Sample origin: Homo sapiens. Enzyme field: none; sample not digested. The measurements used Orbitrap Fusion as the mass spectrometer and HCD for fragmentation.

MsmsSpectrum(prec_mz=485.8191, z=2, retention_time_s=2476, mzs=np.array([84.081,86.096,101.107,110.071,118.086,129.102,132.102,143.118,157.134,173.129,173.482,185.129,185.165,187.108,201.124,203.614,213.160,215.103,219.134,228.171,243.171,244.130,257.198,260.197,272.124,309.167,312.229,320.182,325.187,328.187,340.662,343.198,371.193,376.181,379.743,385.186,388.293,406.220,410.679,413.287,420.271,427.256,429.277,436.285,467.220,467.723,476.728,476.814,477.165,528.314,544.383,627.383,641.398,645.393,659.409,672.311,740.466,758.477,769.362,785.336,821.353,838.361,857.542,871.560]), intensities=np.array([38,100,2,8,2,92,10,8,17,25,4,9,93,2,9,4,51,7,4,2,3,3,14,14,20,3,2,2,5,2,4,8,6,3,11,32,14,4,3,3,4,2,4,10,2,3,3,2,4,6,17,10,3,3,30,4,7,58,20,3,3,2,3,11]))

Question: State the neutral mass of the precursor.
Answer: The expression (m/z − 1.00728) × 2 evaluates to 969.624 Da.

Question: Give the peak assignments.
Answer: 86.096 Imm-L/I, 185.165 a2, 758.477 y7, 213.160 b2, 84.081 Imm-K-17, 659.409 y6, 272.124 int VDG, 544.383 y5, 260.197 y2, 388.293 y3, 257.198 int KK, 871.560 y8, 379.743 y7(2+), 436.285 y8(2+), 132.102 y1, 740.466 y7-18, 215.103 int VD, 371.193 int VDGV, 420.271 b8(2+), 243.171 y2-17, 641.398 y6-18, 413.287 int GVKK, 228.171 int VK, 328.187 int LVD, 101.107 Imm-K, 476.814 p-18(2+), 427.256 b4, 187.108 int VD-28, 312.229 b3

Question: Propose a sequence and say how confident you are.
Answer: VLVDGVKKL
Estimated probability: 99%
Lower-ranked matches: nothing close
Probable second peptide in the scan: ALSSSGM(ox)TSI, 2+, precursor 485.23. Ions: 185.129 b2, 219.134 y2, 320.182 y3, 467.220 y4, 785.336 y8, 838.361 b9